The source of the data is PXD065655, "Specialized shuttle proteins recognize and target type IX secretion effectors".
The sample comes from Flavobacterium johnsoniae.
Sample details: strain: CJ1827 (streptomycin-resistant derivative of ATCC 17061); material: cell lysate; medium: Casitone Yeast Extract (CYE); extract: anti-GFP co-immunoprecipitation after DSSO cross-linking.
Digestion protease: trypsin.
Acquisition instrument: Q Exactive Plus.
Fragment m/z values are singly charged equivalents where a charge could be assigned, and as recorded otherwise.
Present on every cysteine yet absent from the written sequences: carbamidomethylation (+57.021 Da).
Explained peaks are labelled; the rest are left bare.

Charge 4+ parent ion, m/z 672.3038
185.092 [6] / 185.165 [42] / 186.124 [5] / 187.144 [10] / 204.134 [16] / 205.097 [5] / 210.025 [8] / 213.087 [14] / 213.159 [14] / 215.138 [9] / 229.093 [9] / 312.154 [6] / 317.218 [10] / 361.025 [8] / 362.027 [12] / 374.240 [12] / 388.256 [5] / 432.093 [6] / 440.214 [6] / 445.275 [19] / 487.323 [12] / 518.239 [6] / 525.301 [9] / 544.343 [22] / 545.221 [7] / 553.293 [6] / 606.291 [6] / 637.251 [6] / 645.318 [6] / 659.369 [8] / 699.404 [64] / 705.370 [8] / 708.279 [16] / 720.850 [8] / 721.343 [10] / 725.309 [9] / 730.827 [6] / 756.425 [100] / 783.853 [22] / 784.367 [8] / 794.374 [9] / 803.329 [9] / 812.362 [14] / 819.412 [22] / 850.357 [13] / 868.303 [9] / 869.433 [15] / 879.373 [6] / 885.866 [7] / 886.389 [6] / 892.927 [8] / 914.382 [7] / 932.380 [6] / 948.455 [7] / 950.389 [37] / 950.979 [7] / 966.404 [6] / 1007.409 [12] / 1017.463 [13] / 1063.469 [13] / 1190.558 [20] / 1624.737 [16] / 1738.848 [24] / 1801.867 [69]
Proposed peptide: not identified
Measured neutral mass: 2685.186 Da